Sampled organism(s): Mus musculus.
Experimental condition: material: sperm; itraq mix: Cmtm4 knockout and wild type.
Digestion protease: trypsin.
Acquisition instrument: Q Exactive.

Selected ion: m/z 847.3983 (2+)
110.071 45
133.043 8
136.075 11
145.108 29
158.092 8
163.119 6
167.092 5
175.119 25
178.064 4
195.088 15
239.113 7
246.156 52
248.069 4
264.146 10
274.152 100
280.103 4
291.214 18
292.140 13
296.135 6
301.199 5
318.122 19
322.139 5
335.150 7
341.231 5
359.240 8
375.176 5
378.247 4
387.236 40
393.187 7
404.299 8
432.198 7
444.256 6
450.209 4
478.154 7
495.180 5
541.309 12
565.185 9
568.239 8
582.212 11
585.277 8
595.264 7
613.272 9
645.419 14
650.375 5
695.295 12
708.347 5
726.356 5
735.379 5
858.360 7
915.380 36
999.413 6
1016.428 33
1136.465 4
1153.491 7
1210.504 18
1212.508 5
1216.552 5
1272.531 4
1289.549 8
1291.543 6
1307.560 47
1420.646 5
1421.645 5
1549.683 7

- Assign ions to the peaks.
  175.119 (y1 +R); 335.150 (y2 +C(+57.02)); 495.180 (y3 +C(+57.02)); 582.212 (y4 +S); 695.295 (y5 +L); 858.360 (y6 +Y); 915.380 (y7 +G); 1016.428 (y8 +T); 1153.491 (y9 +H); 1210.504 (y10 +G); 1307.560 (y11 +P); 1420.646 (y12 +L); 274.152 (b1 +(+144.10)-E); 387.236 (b2 +L); 541.309 (b4 +PG); 158.092 (y1-NH3); 318.122 (y2-NH3); 478.154 (y3-NH3); 565.185 (y4-NH3); 1136.465 (y9-NH3); 568.239 (y9-H2O^2+); 1289.549 (y11-H2O); 246.156 (a1); 359.240 (a2); 167.092 (int. GH-CO); 195.088 (int. GH); 239.113 (int. HT); 248.069 (int. SC(+57.02)); 292.140 (int. PGH); 296.135 (int. GHT); 322.139 (int. TGY); 393.187 (int. PGHT); 450.209 (int. PGHTG); 613.272 (int. PGHTGY); 110.071 (imm(H)); 133.043 (imm(C(cam))); 136.075 (imm(Y)); 145.108 (cleaved tag); 1421.645 (y12 isotope)

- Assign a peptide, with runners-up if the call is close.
  (+144.10)-ELPGHTGYLSC(+57.02)C(+57.02)R
Confidence in the match: 99%
Other contenders: none found

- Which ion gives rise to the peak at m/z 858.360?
  The ion y6 accounts for m/z 858.360: the last 6 residues (YLSCCR), charge 1+.